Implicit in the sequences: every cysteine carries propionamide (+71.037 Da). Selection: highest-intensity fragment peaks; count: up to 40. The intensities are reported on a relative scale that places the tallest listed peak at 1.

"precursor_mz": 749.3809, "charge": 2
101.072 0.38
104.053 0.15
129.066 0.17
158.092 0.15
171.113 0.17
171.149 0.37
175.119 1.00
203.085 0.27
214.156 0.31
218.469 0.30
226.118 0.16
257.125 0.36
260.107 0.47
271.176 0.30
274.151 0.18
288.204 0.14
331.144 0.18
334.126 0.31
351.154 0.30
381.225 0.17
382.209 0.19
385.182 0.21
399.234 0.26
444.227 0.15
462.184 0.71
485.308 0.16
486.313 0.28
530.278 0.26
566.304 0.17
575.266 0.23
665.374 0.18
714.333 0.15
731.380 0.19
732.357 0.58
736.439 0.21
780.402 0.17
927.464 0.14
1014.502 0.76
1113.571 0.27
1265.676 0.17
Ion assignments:
* 566.304 = y5
* 665.374 = y6 +V
* 780.402 = y7 +D
* 927.464 = y8 +F
* 1014.502 = y9 +S
* 1113.571 = y10 +V
* 129.066 = b2 +AG
* 257.125 = b3 +Q
* 385.182 = b4 +Q
* 101.072 = a2
Peptide call: AGQQVSFDVHQGPK (firm, 99%)
Theoretical neutral mass: 1496.7372 Da; Mass error: +6.7 ppm; Cleavages seen: 8 of 13; Neutral mass: 1496.747 Da; Order taken from the database: A1-G2, H10-K14

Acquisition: The proteins underwent trypsin digestion. The measurements were made on Q Exactive.